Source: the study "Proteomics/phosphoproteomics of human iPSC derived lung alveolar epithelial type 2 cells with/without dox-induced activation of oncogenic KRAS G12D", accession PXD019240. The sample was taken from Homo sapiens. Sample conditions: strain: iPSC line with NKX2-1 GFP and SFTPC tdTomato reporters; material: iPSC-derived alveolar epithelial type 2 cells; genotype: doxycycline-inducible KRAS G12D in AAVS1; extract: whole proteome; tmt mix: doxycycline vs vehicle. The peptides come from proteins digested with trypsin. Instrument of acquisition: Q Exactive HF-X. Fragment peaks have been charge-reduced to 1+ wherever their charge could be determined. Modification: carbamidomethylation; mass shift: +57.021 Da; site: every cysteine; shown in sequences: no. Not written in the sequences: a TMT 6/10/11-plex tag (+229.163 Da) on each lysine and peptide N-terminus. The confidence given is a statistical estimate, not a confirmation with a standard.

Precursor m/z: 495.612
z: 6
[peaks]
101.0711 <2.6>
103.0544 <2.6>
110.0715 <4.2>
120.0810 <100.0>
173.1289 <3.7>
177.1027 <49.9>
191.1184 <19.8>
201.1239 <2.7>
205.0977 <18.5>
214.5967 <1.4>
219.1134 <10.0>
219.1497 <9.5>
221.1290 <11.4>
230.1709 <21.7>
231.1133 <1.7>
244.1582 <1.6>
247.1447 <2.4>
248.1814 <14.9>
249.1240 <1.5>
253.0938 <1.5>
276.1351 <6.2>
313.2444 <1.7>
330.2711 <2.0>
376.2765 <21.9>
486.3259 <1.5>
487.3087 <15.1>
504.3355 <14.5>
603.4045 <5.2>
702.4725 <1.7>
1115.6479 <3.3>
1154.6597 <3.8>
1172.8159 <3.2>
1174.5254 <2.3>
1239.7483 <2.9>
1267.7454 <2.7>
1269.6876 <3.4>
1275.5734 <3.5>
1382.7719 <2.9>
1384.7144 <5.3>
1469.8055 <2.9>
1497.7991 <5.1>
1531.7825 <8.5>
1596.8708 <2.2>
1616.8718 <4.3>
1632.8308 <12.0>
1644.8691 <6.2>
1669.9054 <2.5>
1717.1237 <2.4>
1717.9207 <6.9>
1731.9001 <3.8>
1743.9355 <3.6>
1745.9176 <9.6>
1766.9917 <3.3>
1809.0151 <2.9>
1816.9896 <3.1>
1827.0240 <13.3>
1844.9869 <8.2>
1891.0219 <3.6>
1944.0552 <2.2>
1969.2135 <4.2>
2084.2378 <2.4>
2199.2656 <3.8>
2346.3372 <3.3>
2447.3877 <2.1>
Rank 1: GFAFVTFDDHDTVDKIVVQK
Match confidence: very likely
PTMs: only the fixed ones
Formula: C129[13C]12H217N28[15N]3O38
Explained intensity: 38%
Bond coverage: 5 of 19
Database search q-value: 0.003
Order not fixed by the main ion series: G1-D14, K15-I16
Assignments: 376.2765 = y_1 | 504.3355 = y_2 | 603.4045 = y_3 | 702.4725 = y_4 | 1172.8159 = y_6 | 486.3259 = y_2-H2O | 487.3087 = y_2-NH3 | 244.1582 = y_2-NH3^2+ | 101.0711 = Q immonium | 110.0715 = H immonium | 120.0810 = F immonium | 230.1709 = tag ion